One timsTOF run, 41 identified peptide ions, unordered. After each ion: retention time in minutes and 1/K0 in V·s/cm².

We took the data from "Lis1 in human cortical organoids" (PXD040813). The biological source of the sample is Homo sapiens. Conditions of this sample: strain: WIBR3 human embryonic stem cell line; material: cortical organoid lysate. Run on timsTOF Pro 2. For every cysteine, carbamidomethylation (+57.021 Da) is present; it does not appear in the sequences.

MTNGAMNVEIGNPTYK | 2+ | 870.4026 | 42.8 min | 1.029
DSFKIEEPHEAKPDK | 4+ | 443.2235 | 19.5 min | 0.732
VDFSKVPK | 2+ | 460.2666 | 20.5 min | 0.791
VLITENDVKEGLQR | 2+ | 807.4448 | 39.0 min | 1.082
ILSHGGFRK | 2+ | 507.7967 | 7.5 min | 0.849
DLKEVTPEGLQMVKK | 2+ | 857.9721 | 39.7 min | 1.042
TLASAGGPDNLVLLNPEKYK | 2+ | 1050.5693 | 56.5 min | 1.191
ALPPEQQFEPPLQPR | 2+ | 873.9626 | 51.9 min | 1.078
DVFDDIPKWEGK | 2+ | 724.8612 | 58.8 min | 0.980
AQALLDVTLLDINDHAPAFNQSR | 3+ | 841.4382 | 65.8 min | 0.981
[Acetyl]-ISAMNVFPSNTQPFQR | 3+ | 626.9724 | 56.6 min | 0.855
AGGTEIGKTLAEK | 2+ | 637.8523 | 15.8 min | 0.945
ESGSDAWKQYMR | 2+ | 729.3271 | 35.1 min | 0.965
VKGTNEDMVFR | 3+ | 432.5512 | 20.8 min | 0.720
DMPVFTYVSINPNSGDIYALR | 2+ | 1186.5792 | 85.5 min | 1.205
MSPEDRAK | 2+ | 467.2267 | 1.3 min | 0.765
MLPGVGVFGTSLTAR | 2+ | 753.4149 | 65.6 min | 0.980
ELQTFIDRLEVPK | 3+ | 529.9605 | 59.2 min | 0.753
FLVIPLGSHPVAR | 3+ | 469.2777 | 52.5 min | 0.776
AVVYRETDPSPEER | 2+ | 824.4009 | 17.7 min | 1.022
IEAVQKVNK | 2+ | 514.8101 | 6.9 min | 0.831
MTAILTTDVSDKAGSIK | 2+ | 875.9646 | 43.3 min | 1.112
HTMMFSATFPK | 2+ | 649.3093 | 44.0 min | 0.945
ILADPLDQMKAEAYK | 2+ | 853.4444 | 53.3 min | 1.072
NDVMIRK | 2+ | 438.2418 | 6.4 min | 0.762
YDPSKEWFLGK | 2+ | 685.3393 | 49.4 min | 0.937
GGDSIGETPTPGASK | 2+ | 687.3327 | 18.4 min | 0.923
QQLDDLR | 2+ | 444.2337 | 17.4 min | 0.777
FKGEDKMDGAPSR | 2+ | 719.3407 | 9.9 min | 0.933
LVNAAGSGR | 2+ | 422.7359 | 4.6 min | 0.736
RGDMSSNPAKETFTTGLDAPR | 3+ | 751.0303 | 36.5 min | 0.919
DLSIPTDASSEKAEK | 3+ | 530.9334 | 28.9 min | 0.793
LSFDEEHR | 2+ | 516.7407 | 14.9 min | 0.815
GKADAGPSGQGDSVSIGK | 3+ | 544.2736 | 13.7 min | 0.745
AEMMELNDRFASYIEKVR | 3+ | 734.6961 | 60.4 min | 0.924
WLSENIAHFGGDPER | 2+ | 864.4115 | 49.8 min | 1.064
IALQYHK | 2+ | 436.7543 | 12.4 min | 0.779
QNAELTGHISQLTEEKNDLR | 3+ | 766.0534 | 39.6 min | 0.981
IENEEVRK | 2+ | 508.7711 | 3.9 min | 0.821
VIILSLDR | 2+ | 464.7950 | 50.0 min | 0.798
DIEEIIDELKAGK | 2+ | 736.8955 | 70.8 min | 0.995